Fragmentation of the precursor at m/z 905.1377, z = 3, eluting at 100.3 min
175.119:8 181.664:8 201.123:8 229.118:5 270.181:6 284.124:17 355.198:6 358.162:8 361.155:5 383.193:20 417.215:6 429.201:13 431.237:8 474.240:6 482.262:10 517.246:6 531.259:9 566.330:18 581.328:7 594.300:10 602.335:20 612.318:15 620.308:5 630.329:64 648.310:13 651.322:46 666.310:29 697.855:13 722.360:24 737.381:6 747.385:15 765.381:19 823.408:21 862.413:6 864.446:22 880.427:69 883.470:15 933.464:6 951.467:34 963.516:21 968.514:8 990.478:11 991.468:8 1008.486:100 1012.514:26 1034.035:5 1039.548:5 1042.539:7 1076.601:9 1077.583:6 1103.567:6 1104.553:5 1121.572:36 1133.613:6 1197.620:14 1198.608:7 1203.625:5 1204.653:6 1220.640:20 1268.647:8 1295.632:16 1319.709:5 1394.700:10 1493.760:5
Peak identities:
y1 +R: 175.119
y4 +NAA: 431.237
y5 +Y: 594.300
y6 +G: 651.322
y7 +A: 722.360
y8 +T: 823.408
y9 +G: 880.427
y10 +A: 951.467
y11 +G: 1008.486
y12 +I: 1121.572
y13 +V: 1220.640
y14 +V: 1319.709
y22^2+: 1042.539
b3 +GVL: 270.181
b4 +M(+15.99): 417.215
b5 +G: 474.240
b6 +G: 531.259
b7 +V: 630.329
b10 +PGV: 883.470
b11 +E: 1012.514
b14 +PAD: 1295.632
b15 +V: 1394.700
b16 +V: 1493.760
y9-18: 862.413
y11-18: 990.478
y11-17: 991.468
y12-18: 1103.567
y12-17: 1104.553
y22-17^2+: 1034.035
b7-64: 566.330
b7-18: 612.318
a7: 602.335
internal VE-28: 201.123
internal VE: 229.118
internal PAD: 284.124
internal M(+15.99)GGV: 361.155
internal PGVE: 383.193
internal PADVV: 482.262
internal PADVVV: 581.328
Assignment: GVLM(+15.99)GGVPGVEPADVVVIGAGTAGYNAAR
ID confidence: very strong
Calculated mass: 2712.3905 Da | Precursor error: +0.3 ppm | Explained intensity: 73% | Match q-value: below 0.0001 | Source protein: Alanine dehydrogenase (ald, P9WQB1) | Protein positions: 157-185 | Taxon: Mycobacterium tuberculosis | Order taken from the database: G1-L3, P8-V10, P12-D14, N26-A28

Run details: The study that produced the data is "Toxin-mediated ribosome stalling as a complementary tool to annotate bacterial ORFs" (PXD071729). Organism: Mycobacterium tuberculosis H37Rv. Protease for the digest: trypsin. These spectra were measured on Orbitrap Eclipse.